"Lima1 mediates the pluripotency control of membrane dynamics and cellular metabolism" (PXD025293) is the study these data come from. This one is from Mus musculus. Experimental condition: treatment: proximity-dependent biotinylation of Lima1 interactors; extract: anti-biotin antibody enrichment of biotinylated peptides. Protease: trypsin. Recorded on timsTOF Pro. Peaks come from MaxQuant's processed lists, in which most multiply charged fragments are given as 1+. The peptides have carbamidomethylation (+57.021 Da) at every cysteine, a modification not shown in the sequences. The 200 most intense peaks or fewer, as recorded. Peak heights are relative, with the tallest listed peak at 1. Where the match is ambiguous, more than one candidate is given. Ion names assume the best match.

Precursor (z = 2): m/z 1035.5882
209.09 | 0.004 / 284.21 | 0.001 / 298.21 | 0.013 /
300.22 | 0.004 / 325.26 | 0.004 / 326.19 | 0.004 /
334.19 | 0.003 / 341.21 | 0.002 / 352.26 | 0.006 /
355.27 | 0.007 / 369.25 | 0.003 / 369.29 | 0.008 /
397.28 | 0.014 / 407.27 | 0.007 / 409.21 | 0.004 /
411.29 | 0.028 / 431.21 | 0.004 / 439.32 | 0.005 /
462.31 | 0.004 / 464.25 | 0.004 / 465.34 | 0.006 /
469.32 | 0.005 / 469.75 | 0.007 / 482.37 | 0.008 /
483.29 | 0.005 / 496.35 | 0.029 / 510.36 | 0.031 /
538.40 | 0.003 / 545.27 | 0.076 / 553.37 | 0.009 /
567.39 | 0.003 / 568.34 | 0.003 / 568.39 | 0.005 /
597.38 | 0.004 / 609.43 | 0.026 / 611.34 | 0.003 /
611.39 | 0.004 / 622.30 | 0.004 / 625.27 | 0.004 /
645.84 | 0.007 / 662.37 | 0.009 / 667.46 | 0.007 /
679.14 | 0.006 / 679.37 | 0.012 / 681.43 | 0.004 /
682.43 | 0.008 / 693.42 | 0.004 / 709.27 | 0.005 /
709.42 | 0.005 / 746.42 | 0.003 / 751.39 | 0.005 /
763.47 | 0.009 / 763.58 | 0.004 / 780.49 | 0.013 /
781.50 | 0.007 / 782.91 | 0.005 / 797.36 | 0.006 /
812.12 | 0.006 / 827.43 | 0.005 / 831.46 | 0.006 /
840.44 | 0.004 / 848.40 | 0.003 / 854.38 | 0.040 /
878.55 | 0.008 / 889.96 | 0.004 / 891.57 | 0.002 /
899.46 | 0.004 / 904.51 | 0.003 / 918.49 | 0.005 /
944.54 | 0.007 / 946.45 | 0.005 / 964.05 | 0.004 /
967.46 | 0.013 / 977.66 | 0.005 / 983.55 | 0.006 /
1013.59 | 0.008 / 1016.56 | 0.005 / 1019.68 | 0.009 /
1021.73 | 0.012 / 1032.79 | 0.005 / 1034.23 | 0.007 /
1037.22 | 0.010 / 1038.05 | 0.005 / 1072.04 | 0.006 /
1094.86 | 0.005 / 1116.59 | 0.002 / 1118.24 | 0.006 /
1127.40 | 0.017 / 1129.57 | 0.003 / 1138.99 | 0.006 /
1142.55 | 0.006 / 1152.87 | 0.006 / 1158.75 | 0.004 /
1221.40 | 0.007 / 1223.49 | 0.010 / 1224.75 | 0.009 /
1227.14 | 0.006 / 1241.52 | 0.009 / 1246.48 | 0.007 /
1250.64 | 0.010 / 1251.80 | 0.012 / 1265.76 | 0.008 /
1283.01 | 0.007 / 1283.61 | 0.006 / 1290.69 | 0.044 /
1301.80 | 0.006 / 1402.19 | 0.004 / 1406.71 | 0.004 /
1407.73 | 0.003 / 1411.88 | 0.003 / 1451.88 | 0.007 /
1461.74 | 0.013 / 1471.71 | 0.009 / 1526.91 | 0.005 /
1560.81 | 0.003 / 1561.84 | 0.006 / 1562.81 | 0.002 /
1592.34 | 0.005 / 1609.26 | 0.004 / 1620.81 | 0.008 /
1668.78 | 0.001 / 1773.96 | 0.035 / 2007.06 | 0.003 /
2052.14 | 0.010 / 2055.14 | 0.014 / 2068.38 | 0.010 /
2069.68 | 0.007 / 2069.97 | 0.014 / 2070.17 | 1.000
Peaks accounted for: 545.27 is y4 | 797.36 is y6 +HD | 854.38 is y7 +G | 967.46 is y8 +L | 1290.69 is y11 +PLL | 645.84 is y11²⁺ | 1461.74 is y13 +GN | 1560.81 is y14 +V | 298.21 is b3 +ALL | 411.29 is b4 +I | 510.36 is b5 +V | 609.43 is b6 +V | 780.49 is b8 +GN | 763.47 is b15²⁺ | 482.37 is a5 | 2070.17 is precursor | 369.25 is int(IVVG) | 397.28 is int(LLLG) | 439.32 is int(LLIV)
Best match: ALLIVVGNPLLLGHDPDWK
Estimated confidence: 0.90
Formula: C98H156N24O25 | Precursor error: -2.7 ppm | Share of listed intensity explained: 66% | Bond coverage: 9 of 18 | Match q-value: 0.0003 | Protein: Putative helicase MOV-10 (Mov10, P23249) | Position in protein: 915-933 | Taxon: Mus musculus | Observed mass: 2069.162 Da